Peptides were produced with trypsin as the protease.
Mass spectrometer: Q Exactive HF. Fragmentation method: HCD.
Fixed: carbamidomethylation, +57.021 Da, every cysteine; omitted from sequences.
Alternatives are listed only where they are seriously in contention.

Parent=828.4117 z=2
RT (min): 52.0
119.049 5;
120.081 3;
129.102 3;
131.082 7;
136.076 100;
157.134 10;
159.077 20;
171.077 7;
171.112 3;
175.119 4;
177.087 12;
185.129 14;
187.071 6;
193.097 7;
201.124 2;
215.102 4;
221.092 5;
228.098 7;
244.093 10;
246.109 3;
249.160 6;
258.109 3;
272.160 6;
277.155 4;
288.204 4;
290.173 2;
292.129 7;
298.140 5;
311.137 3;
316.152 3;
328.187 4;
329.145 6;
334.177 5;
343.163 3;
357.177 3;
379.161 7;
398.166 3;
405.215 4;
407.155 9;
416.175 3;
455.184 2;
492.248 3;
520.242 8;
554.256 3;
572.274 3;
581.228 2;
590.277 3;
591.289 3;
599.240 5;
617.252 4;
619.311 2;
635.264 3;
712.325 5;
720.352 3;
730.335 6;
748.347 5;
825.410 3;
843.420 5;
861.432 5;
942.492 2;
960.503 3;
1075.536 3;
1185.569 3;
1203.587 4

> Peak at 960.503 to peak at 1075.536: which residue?
The step is 115.033; aspartate (D) has residue mass 115.027 and matches it.

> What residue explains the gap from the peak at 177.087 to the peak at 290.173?
They sit 113.086 apart, and that matches leucine or isoleucine (L/I) (residue mass 113.084).

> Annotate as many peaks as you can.
* 131.082 = a(2)
* 136.076 = imm Y
* 157.134 = internal LA-CO
* 159.077 = b(2)
* 171.112 = internal GI
* 177.087 = y(2)
* 185.129 = internal LA
* 187.071 = internal DA
* 193.097 = internal GY-CO
* 215.102 = internal VD
* 221.092 = internal GY
* 228.098 = b(3)-H2O
* 244.093 = internal DAG
* 246.109 = b(3)
* 249.160 = internal YL-CO
* 272.160 = y(3)-H2O
* 277.155 = internal YL
* 290.173 = y(3)
* 292.129 = internal AGY
* 328.187 = internal LVD
* 329.145 = b(4)-H2O
* 334.177 = internal GYL
* 343.163 = internal VDAG
* 405.215 = internal AGYL
* 407.155 = internal DAGY
* 416.175 = b(5)-H2O
* 492.248 = y(5)-H2O
* 617.252 = b(8)-H2O
* 635.264 = b(8)
* 720.352 = a(9)
* 730.335 = b(9)-H2O
* 748.347 = b(9)
* 843.420 = b(10)-H2O
* 861.432 = b(10)
* 942.492 = b(11)-H2O
* 960.503 = b(11)
* 1075.536 = b(12)
* 1185.569 = b(14)-H2O
* 1203.587 = b(14)

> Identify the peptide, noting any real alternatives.
SASTSGSGILVDAGYLAS (prob. 99%)